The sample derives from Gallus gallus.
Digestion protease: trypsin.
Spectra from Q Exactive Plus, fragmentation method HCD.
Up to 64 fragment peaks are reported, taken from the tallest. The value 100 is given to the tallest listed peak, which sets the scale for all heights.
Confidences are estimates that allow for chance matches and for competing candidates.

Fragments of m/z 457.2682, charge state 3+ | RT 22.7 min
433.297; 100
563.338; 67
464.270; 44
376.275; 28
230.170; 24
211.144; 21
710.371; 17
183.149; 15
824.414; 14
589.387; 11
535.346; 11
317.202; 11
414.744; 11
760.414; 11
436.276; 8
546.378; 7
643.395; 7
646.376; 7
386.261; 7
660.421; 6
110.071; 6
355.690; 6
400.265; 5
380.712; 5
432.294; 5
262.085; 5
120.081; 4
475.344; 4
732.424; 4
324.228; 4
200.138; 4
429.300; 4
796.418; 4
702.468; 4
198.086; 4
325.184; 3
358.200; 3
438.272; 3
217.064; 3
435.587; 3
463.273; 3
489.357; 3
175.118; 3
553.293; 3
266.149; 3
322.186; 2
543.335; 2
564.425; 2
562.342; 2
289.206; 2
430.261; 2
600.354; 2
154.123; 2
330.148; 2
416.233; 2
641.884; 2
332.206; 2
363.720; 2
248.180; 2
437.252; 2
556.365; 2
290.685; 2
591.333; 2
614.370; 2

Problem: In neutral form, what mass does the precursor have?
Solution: The m/z less the proton mass (1.00728), all multiplied by 3, is 1368.783 Da.

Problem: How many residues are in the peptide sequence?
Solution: 8 residues long.

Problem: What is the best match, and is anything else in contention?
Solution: [+229.1629]-SFVM[+15.9949]NLGK[+229.1629] (99%)

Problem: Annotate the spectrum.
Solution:
| m/z | ion |
|---|---|
| 120.08 | imm(F) |
| 230.17 | cleaved tag |
| 262.09 | internal M[+15.9949]N |
| 289.21 | a1+ |
| 317.20 | b1+ |
| 376.28 | y1+ |
| 433.30 | y2+ |
| 436.28 | a2+ |
| 464.27 | b2+ |
| 535.35 | a3+ |
| 546.38 | y3+ |
| 563.34 | b3+ |
| 643.40 | y4-NH3+ |
| 646.38 | b4-CH4SO+ |
| 660.42 | y4+ |
| 710.37 | b4+ |
| 760.41 | b5-CH4SO+ |
| 796.42 | a5+ |
| 824.41 | b5+ |